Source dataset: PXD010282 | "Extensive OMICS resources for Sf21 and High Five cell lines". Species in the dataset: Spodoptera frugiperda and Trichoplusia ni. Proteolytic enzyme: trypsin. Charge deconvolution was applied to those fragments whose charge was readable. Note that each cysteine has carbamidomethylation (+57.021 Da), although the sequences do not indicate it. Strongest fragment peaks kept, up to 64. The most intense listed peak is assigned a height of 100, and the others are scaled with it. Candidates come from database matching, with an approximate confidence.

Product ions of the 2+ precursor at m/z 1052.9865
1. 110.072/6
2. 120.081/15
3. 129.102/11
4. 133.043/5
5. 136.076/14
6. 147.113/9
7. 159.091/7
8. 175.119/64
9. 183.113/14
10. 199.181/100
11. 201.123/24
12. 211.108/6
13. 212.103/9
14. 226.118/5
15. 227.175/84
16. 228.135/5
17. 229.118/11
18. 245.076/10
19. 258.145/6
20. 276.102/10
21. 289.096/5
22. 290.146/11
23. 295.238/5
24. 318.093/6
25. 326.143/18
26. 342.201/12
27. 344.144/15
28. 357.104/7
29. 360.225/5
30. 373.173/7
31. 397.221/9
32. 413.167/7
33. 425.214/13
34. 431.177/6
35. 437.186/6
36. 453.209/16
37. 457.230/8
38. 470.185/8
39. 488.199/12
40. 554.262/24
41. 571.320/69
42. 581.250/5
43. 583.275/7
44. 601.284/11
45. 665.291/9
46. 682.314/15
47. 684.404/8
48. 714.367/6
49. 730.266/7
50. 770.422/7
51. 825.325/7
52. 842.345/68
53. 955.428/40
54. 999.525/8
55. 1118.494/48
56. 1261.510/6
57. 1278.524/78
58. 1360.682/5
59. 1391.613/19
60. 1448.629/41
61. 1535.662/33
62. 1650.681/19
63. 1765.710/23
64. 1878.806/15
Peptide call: ILLDDSGLCYICQTYDR
Confidence: near certain, 99%
Mods: only the fixed ones
Theoretical neutral mass: 2103.9605 Da
Mass error: -1.0 ppm
Share of listed intensity explained: 72%
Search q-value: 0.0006
Residues whose order the peaks leave open: none
Peak annotations: 133.043 (C(cam) immonium), 136.076 (Y immonium), 175.119 (y1), 199.181 (a2), 201.123 (internal LD-28), 227.175 (b2), 229.118 (internal LD), 258.145 (internal SGL), 289.096 (internal CQ), 290.146 (y2), 318.093 (internal DDS), 342.201 (internal LLD), 344.144 (internal LDD), 373.173 (internal DSGL), 431.177 (internal LDDS), 437.186 (internal LCY), 453.209 (y3), 457.230 (internal LLDD), 554.262 (y4), 665.291 (y5-17), 682.314 (y5), 714.367 (b7), 825.325 (y6-17), 842.345 (y6), 955.428 (y7), 1118.494 (y8), 1278.524 (y9), 1391.613 (y10), 1448.629 (y11), 1535.662 (y12), 1650.681 (y13), 1765.710 (y14), 1878.806 (y15)